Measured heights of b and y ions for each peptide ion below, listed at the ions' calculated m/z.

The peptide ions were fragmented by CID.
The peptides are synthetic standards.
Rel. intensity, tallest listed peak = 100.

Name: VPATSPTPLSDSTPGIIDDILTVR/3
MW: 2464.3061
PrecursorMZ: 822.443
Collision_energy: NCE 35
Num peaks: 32
268.1656 3 b3
274.1874 3 y2
369.2133 3 b4
375.2350 28 y3
456.2453 3 b5
472.7742 3 y8(2+)
488.3191 10 y4
557.8270 55 y10(2+)
601.4032 3 y5
606.3533 100 y11(2+)
654.3457 12 b7
656.8772 7 y12(2+)
700.3932 8 y13(2+)
716.4301 8 y6
751.3985 13 b8
757.9067 5 y14(2+)
801.4227 5 y15(2+)
831.4570 17 y7
864.4825 5 b9
906.4911 3 y17(2+)
944.5411 35 y8
951.5146 3 b10
1005.5413 2 y19(2+)
1057.6252 3 y9
1066.5415 5 b11
1114.6466 5 y10
1153.5735 3 b12
1211.6995 32 y11
1254.6212 48 b13
1399.7792 2 y13
1408.6954 2 b15
1521.7795 5 b16

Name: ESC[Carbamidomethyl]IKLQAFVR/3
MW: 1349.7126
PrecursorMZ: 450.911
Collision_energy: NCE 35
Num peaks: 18
175.1190 2 y1
211.1315 2 y3(2+)
246.6501 3 y4(2+)
274.1874 4 y2
310.6794 4 y5(2+)
366.1915 5 b6(2+)
367.2214 11 y6(2+)
421.2558 35 y3
430.2207 3 b7(2+)
431.2689 100 y7(2+)
487.8109 30 y8(2+)
492.2929 27 y4
567.8262 8 y9(2+)
588.8077 2 b10(2+)
611.3423 2 y10(2+)
618.2916 2 b5
620.3515 6 y5
731.3756 4 b6

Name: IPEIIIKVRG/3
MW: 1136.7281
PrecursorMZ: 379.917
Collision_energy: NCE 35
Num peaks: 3
399.7816 1 y7(2+)
464.3029 7 y8(2+)
512.8293 100 y9(2+)

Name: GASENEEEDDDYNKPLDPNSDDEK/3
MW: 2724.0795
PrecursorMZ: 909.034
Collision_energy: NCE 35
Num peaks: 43
276.1554 4 y2
345.1405 2 b4
391.1823 4 y3
402.6721 5 y7(2+)
459.1834 3 b5
460.1856 3 y8(2+)
506.2093 3 y4
565.2540 25 y10(2+)
588.2260 4 b6
593.2413 5 y5
629.3015 17 y11(2+)
686.3230 15 y12(2+)
707.2842 2 y6
717.2686 5 b7
767.8546 21 y13(2+)
798.8002 2 b14(2+)
804.3370 100 y7
825.3681 16 y14(2+)
846.3112 8 b8
847.3267 6 b15(2+)
882.8816 14 y15(2+)
919.3640 16 y8
940.3950 37 y16(2+)
961.3381 52 b9
1004.9163 56 y17(2+)
1009.9085 2 b18(2+)
1032.4480 5 y9
1066.9299 2 b19(2+)
1069.4376 90 y18(2+)
1076.3651 9 b10
1129.5007 47 y10
1133.9590 43 y19(2+)
1167.9595 3 b21(2+)
1191.3920 92 b11
1225.4729 13 b22(2+)
1255.5017 20 y21(2+)
1257.5957 2 y11
1289.9943 5 b23(2+)
1299.0177 27 y22(2+)
1334.5363 4 y23(2+)
1354.4553 4 b12
1468.4983 7 b13
1596.5933 6 b14

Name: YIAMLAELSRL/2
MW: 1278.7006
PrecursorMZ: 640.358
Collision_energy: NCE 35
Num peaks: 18
277.1547 17 b2
288.2030 25 y2
348.1918 12 b3
375.2350 21 y3
479.2323 12 b4
488.3191 17 y4
574.8102 100 b10(2+)
592.3163 21 b5
617.3617 33 y5
663.3535 12 b6
688.3988 50 y6
792.3961 12 b7
801.4828 29 y7
905.4801 38 b8
932.5234 12 y8
992.5121 21 b9
1003.5605 46 y9
1148.6133 12 b10

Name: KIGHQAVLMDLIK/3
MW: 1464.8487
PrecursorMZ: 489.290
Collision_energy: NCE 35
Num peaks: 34
147.1128 8 y1
187.1441 5 y3(2+)
218.6370 7 b4(2+)
242.1863 8 b2
244.6576 5 y4(2+)
260.1969 17 y2
282.6663 17 b5(2+)
299.2078 3 b3
310.1778 43 y5(2+)
318.1848 33 b6(2+)
366.7198 10 y6(2+)
367.7190 52 b7(2+)
373.2809 25 y3
416.2541 27 y7(2+)
424.2610 37 b8(2+)
436.2667 50 b4
451.7726 28 y8(2+)
489.7813 2 b9(2+)
515.8019 8 y9(2+)
547.2948 37 b10(2+)
564.3253 7 b5
584.3314 13 y10(2+)
603.8368 27 b11(2+)
612.8421 38 y11(2+)
619.3484 78 y5
635.3624 17 b6
660.3788 23 b12(2+)
669.3841 88 y12(2+)
732.4324 100 y6
734.4308 22 b7
831.5009 53 y7
847.5148 3 b8
902.5380 18 y8
1030.5966 2 y9

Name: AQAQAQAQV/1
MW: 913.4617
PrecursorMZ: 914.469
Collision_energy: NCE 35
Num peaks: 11
271.1401 4 b3
317.1819 2 y3
399.1987 17 b4
445.2405 9 y4
470.2358 28 b5
516.2776 13 y5
598.2944 54 b6
644.3362 10 y6
669.3315 85 b7
715.3734 26 y7
797.3900 100 b8

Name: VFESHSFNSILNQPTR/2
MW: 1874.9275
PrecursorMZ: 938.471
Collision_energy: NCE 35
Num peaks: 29
373.2194 25 y3
376.1867 2 b3
501.2780 23 y4
600.2776 23 b5
615.3209 34 y5
687.3097 23 b6
688.3357 9 b12(2+)
707.3653 42 y12(2+)
728.4050 66 y6
750.8813 60 y13(2+)
752.3650 6 b13(2+)
815.4026 30 y14(2+)
834.3781 19 b7
841.4890 17 y7
851.4152 8 b15(2+)
888.9368 17 y15(2+)
928.5211 28 y8
948.4210 9 b8
1035.4530 9 b9
1042.5640 47 y9
1148.5371 21 b10
1189.6324 57 y10
1261.6212 25 b11
1276.6644 100 y11
1375.6641 23 b12
1413.7234 15 y12
1500.7554 9 y13
1503.7227 38 b13
1701.8231 4 b15

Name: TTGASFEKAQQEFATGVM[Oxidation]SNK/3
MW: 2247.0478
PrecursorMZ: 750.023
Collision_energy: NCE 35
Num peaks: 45
261.1557 2 y2
331.1612 10 b4
348.1878 18 y3
376.6840 2 y7(2+)
411.7032 3 b8(2+)
418.1932 5 b5
447.2218 3 b9(2+)
485.7368 21 y9(2+)
495.2232 25 y4
511.2511 6 b10(2+)
550.2581 2 y10(2+)
565.2617 8 b6
575.2804 19 b11(2+)
594.2916 25 y5
614.2874 7 y11(2+)
639.8017 71 b12(2+)
651.3130 87 y6
678.3167 6 y12(2+)
694.3043 10 b7
713.8352 82 y13(2+)
777.8827 14 y14(2+)
799.3783 61 b15(2+)
822.3992 11 b8
823.3978 79 y8
827.8890 19 b16(2+)
842.4040 22 y15(2+)
877.4232 23 b17(2+)
893.4363 8 b9
915.9382 35 y16(2+)
950.9409 33 b18(2+)
959.4542 63 y17(2+)
970.4662 69 y9
994.9727 16 y18(2+)
1021.4949 19 b10
1023.4835 100 y19(2+)
1051.4784 27 b20(2+)
1074.0073 2 y20(2+)
1099.5088 18 y10
1149.5535 7 b11
1227.5674 4 y11
1278.5961 12 b12
1425.6644 2 b13
1426.6631 1 y13
1496.7015 2 b14
1597.7493 1 b15